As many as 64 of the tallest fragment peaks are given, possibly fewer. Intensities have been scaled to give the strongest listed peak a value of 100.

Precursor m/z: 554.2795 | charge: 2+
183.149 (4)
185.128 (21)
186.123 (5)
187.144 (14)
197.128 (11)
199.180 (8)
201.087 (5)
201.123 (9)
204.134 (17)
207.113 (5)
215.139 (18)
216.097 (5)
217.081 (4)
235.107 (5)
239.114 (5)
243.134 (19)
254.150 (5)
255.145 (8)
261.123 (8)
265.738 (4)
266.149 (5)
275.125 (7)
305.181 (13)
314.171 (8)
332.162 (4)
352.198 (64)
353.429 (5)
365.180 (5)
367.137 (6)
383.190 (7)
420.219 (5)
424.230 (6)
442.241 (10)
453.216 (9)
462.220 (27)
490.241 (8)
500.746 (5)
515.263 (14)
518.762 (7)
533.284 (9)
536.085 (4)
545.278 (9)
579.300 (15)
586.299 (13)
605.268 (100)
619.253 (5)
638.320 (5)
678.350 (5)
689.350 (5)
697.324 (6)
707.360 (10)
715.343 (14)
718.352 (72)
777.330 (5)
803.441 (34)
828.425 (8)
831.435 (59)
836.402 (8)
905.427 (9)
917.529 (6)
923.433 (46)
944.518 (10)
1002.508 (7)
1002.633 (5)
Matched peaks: 204.134 = y2+ +GK, 305.181 = y3+ +T, 442.241 = y4+ +H, 579.300 = y5+ +H, 707.360 = y6+ +Q, 836.402 = y7+ +E, 923.433 = y8+ +S, 462.220 = y8++, 518.762 = y9++ +L, 185.128 = b2+ +AL, 186.123 = y2-H2O+, 424.230 = y4-H2O+, 689.350 = y6-H2O+, 905.427 = y8-H2O+, 453.216 = y8-H2O++, 254.150 = b3-H2O+, 383.190 = b4-H2O+, 545.278 = precursor-H2O++
Possible peptides: {"ALSEQHHTGK": "secure, 99%"}
Elemental formula: C46H74N16O16 | Monoisotopic mass: 1106.5469 Da | Matched intensity: 27% | Bonds covered: 8 of 9 | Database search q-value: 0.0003 | Source protein: 4-hydroxy-tetrahydrodipicolinate reductase (dapB, Q8KBD8) | Species: Chlorobaculum tepidum | Specificity: one end was not made by the enzyme | Order not shown by the fragments: G9-K10

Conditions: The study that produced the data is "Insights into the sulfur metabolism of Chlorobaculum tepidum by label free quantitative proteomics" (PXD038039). Organism(s): Chlorobaculum tepidum TLS. The sample: material: whole cell lysate; time: 20 hours post incubation. Digestion protease: trypsin. Fragmentation technique: HCD.